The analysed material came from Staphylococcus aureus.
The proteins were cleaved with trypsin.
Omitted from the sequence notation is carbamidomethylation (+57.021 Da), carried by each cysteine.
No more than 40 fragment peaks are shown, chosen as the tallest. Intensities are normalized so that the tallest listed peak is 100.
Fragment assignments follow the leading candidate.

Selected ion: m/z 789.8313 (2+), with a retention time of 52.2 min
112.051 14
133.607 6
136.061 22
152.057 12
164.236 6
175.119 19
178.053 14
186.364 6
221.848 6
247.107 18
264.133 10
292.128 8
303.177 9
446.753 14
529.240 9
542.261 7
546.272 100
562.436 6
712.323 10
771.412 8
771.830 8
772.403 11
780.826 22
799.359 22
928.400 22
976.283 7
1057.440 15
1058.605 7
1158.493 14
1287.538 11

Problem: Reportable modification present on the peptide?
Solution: None.

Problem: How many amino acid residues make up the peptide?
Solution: 13 residues in total.

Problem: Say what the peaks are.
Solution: y1 at 175.119, y6 at 712.323, y7 at 799.359, y8 at 928.400, y9 at 1057.440, y10 at 1158.493, y11 at 1287.538, b2 at 292.128, a2 at 264.133, p-H2O^2 at 780.826

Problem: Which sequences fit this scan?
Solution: QYETEESGTSYER
Confidence: firm, 99%